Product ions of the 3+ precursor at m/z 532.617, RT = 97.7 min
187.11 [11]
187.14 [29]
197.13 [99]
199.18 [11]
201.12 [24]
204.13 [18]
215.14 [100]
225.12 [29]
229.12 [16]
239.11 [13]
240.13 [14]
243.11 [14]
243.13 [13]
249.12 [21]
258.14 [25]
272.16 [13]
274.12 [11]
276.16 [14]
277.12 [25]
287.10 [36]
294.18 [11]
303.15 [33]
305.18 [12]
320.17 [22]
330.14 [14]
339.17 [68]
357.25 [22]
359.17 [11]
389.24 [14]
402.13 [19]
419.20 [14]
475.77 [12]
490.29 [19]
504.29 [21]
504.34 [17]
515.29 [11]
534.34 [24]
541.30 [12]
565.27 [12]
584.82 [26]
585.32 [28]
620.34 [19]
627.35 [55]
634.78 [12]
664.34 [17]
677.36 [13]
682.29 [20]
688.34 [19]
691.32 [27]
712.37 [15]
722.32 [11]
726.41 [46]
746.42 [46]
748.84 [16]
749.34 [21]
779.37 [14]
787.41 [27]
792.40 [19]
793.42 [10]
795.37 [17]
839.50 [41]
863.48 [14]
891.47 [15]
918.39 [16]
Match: ELNASNQLVHTLEK, very strong
PTMs: none
Calculated monoisotopic mass: 1594.8315 Da
Intensity explained: 37%
Source protein: Chromosome partition protein Smc (smc, Q8KBS6)
Observed mass: 1594.829 Da
Order not fixed by the main ion series: E1-L2, N6-Q7, E13-K14
Peak identities: a2 (215.14), b2-H2O (225.12), b2 (243.13), y2-H2O (258.14), y2 (276.16), internal SNQ (330.14), b3-H2O (339.17), y3 (389.24), y8-NH3++ (475.77), y4 (490.29), y9++ (541.30), y10++ (584.82), y10++ iso1 (585.32), y11++ (620.34), y5 (627.35), y12++ (677.36), y6 (726.41), y7 (839.50)

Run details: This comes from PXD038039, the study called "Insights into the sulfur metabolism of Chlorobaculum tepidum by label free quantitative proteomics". The material is from Chlorobaculum tepidum TLS. Sample details: material: whole cell lysate; time: 40 hours post incubation. Protease for the digest: trypsin. The spectra were recorded with HCD fragmentation.